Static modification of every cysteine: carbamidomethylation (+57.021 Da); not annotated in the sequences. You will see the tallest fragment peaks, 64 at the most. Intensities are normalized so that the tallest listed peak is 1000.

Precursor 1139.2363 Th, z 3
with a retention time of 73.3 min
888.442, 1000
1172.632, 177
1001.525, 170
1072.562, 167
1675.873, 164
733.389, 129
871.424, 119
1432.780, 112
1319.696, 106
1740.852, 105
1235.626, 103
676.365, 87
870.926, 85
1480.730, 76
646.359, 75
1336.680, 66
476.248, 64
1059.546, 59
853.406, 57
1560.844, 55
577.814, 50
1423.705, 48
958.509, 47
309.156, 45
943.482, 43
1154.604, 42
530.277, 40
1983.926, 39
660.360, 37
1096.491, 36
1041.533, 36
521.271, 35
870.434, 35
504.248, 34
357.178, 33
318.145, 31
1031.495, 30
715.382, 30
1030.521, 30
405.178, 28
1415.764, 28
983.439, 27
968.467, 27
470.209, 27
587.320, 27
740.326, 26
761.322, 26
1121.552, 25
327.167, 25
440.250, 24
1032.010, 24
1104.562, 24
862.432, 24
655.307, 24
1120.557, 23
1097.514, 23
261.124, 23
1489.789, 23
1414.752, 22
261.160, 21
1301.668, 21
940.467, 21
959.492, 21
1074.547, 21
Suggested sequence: KFQELSPQTIFIGADPYGSTYAIPDSLNQSK
Estimated confidence: 99%
Modified residues: none | Elemental formula: C155H235N37O50 | Theoretical neutral mass: 3414.6984 Da | Precursor mass error: -3.3 ppm | Matched intensity: 86% | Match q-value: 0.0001 | Protein match: cystathionine beta-synthase (PSYICH_LOCUS7836, A0A9P0CUV8) | Residues: 240-270 | Measured neutral mass: 3414.687 Da
Ions assigned:
888.442, 1000 = y8
1172.632, 177 = b10
1001.525, 170 = y9
1072.562, 167 = y10
1675.873, 164 = b15
733.389, 129 = b6
871.424, 119 = y8-NH3
1432.780, 112 = b12
1319.696, 106 = b11
1740.852, 105 = y16
1235.626, 103 = y11
676.365, 87 = y6
870.926, 85 = y16^2+
1480.730, 76 = y14
646.359, 75 = b5
1336.680, 66 = y12
476.248, 64 = y4
1059.546, 59 = b9
853.406, 57 = unknown
1560.844, 55 = b14
577.814, 50 = b10-H2O^2+
1423.705, 48 = y13
958.509, 47 = b8
309.156, 45 = internal PQT-H2O
943.482, 43 = unknown
1154.604, 42 = unknown
530.277, 40 = b9^2+
1983.926, 39 = y19
660.360, 37 = b11^2+
1096.491, 36 = unknown
1041.533, 36 = b9-H2O
521.271, 35 = b9-H2O^2+
870.434, 35 = y8-H2O
504.248, 34 = unknown
357.178, 33 = internal IGAD
318.145, 31 = internal PYG
1031.495, 30 = unknown
715.382, 30 = b6-H2O
1030.521, 30 = unknown
405.178, 28 = internal FQE
1415.764, 28 = b12-NH3
983.439, 27 = unknown
968.467, 27 = unknown
470.209, 27 = unknown
587.320, 27 = internal PQTIF
740.326, 26 = unknown
761.322, 26 = unknown
1121.552, 25 = unknown
327.167, 25 = internal PQT
440.250, 24 = internal PQTI
1032.010, 24 = b19-NH3^2+
1104.562, 24 = unknown
862.432, 24 = unknown
655.307, 24 = internal PDSLNQ
1120.557, 23 = unknown
1097.514, 23 = unknown
261.124, 23 = internal PY
1489.789, 23 = b13
1414.752, 22 = unknown
261.160, 21 = internal IF
1301.668, 21 = unknown
940.467, 21 = unknown
959.492, 21 = b17-H2O^2+
1074.547, 21 = unknown

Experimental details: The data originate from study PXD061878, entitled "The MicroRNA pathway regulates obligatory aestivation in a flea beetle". The sample is from Psylliodes chrysocephalus. Recorded for this sample: material: whole body, adult females (pool of 4). Protease: trypsin. The instrument was Q Exactive, and the fragmentation method was HCD.